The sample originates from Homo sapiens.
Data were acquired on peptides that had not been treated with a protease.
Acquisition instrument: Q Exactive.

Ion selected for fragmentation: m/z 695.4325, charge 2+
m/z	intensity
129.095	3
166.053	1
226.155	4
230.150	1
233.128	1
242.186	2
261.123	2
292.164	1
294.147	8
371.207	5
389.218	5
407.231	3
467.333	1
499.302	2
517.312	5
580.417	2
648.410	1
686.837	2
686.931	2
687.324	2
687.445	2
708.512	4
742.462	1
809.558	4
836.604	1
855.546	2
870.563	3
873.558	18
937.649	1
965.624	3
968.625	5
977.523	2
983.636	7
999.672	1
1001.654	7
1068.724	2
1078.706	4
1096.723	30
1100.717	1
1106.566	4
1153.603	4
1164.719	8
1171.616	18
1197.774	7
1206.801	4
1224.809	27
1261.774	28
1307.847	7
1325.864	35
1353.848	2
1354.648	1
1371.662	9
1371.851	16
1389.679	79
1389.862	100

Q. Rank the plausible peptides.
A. KPYKPKKIIKM[Oxidation] (good, 90%)

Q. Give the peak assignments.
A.
mz,ion
1389.862,prec
1096.723,b9
1261.774,y10
1224.809,b10
873.558,y7
1164.719,y9
294.147,y2
1197.774,y10-CH4SO
983.636,b8
1001.654,y8
517.312,b4
371.207,b3-H2O
389.218,b3
708.512,internal PKKIIK
1078.706,b9-H2O
226.155,b2
1206.801,b10-H2O
809.558,y7-CH4SO
965.624,b8-H2O
407.231,y3
870.563,b7
1068.724,a9
580.417,internal PKKII
499.302,b4-H2O
166.053,y1
1100.717,y9-CH4SO
648.410,y5
937.649,y8-CH4SO
467.333,internal PKKI
230.150,y2-CH4SO
742.462,b6

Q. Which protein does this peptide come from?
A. E3 ubiquitin-protein ligase MYCBP2 (MYCBP2, O75592), residues 625 to 635.

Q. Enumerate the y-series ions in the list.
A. y1, y2, y3, y5, y7, y8, y9 and y10.

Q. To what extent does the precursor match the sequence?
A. The deviation from the calculated m/z of 695.4362 is -5.3 ppm.

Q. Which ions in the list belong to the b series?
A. b2, b3, b4, b6, b7, b8, b9 and b10.